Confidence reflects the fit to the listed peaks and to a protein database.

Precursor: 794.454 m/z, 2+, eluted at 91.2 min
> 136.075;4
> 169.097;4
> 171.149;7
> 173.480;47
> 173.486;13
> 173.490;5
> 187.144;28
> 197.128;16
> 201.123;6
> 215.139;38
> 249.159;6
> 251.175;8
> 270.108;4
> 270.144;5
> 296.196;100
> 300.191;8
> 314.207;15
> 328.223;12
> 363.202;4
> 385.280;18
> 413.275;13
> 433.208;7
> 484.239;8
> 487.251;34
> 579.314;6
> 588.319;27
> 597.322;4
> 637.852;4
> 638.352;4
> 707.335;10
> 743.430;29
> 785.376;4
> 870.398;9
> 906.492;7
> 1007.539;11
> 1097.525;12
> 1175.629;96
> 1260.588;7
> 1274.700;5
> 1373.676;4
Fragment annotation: y7 at 743.43 | y8 +Y at 906.49 | y9 +T at 1007.54 | y11 +PA at 1175.63 | y11²⁺ at 588.32 | y12 +V at 1274.70 | y12²⁺ at 637.85 | b2 +IT at 215.14 | b3 +V at 314.21 | b4 +V at 413.28 | y11-H2O²⁺ at 579.31 | b2-H2O at 197.13 | b3-H2O at 296.20 | a2 at 187.14 | a4 at 385.28 | internal PA at 169.10 | internal TV at 201.12 | internal PAT at 270.14 | internal TVV at 300.19 | internal PATY at 433.21 | internal PASEV at 484.24 | internal PASEVL at 597.32 | immonium Y at 136.08 | y12²⁺ M+1 at 638.35
Top hit: ITVVPATYPASEVLK 0.90
Formula: C74H122N16O22; Monoisotopic mass: 1586.8920 Da; Intensity explained: 71%; Bond coverage: 6 of 14; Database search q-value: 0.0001; Source protein: Carbamoyl phosphate synthase arginine-specific small chain (CHLRE_06g308500v5, A8IMN5); Position in protein: 294-308
Probable co-eluting peptide: TLLYGGIYGYPGDAK (2+, m/z 794.41): b3 at 328.22 | y5 at 487.25 | y7 at 707.34 | y8 at 870.40 | y11 at 1097.53 | y12 at 1260.59 | y13 at 1373.68

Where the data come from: In terms of species, the sample is from Chlamydomonas reinhardtii. Recorded for this sample: material: soluble secretome of mating gametes; extract: SDS-PAGE gel slice, tryptic digest. Peptides were produced with trypsin as the protease. Acquired on Orbitrap Fusion with HCD.